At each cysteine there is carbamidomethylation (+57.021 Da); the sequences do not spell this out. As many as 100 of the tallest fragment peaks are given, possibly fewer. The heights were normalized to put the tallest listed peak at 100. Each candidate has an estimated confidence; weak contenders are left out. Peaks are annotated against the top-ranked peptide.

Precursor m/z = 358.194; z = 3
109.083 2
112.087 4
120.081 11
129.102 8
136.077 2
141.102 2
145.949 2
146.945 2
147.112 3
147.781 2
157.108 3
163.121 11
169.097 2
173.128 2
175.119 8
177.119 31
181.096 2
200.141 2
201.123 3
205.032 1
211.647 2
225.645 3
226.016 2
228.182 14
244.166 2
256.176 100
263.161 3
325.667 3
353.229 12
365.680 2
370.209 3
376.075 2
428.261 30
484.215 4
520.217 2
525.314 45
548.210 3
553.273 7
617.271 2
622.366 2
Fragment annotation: 112.087: Imm-R-17, 120.081: b2-17^2, 141.102: int PA-28, 157.108: y1-18, 169.097: int PA, 175.119: y1, 177.119: b3^2, 225.645: b4^2, 228.182: a2, 256.176: b2, 263.161: y5-98^2, 353.229: b3, 428.261: y4-98, 525.314: y5-98, 622.366: y6-98
Candidate: RVPPPALS[Phospho]R
Confidence: almost certain, 99%
Chemical formula: C44H78N15O14P; Bond coverage: 4 of 8; Taxon: Homo sapiens; Stretches of unproven order: R1-V2, P5-S8

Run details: Sample: Homo sapiens. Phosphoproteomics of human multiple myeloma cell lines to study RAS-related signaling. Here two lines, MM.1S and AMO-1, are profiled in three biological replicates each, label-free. Experimental condition: health: multiple myeloma; strain: AMO-1; extract: phosphopeptide enrichment (Fe3+-IMAC). The peptides result from digestion with trypsin. Run on Q Exactive Plus, fragmented with HCD.